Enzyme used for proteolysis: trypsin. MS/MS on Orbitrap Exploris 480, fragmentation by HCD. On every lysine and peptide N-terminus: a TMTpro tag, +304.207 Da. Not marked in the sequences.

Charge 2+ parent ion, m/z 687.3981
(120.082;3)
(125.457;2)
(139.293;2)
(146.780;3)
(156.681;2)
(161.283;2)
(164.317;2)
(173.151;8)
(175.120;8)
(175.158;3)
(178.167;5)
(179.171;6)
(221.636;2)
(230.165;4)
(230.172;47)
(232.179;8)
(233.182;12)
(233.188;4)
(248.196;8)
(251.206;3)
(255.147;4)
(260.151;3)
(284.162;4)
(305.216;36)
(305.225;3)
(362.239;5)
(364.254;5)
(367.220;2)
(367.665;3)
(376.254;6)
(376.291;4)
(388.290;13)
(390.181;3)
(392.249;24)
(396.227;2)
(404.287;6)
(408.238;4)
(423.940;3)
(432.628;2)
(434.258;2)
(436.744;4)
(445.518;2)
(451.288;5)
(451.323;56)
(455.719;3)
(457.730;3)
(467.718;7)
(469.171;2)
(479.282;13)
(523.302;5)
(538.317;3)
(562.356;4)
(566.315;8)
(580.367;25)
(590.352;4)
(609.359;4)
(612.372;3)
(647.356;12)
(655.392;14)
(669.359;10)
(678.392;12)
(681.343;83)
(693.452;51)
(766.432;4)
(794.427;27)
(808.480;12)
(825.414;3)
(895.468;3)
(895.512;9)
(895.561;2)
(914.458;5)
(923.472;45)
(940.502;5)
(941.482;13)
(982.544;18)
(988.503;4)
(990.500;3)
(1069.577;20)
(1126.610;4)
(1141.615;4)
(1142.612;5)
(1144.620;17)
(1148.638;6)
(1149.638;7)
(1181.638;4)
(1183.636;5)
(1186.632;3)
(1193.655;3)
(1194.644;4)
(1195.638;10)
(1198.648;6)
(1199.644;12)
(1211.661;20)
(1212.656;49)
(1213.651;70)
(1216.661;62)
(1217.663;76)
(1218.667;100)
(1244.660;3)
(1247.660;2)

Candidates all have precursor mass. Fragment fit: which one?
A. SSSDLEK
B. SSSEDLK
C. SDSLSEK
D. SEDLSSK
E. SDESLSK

Chosen: A (SSSDLEK). The matched b and y ions number 12 for A, 8 for B, 7 for C, 4 for D and 5 for E.

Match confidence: almost certain, 99%
Marked peaks:
681.343: b4
451.323: y1
693.452: y3
923.472: b6
305.216: whole tag
794.427: b5
580.367: y2
392.249: b1
982.544: y6
479.282: b2
808.480: y4
678.392: prec-H2O^2
895.512: y5
566.315: b3
364.254: a1
451.288: a2
562.356: y2-H2O
766.432: a5
538.317: a3
396.227: y4-NH3^2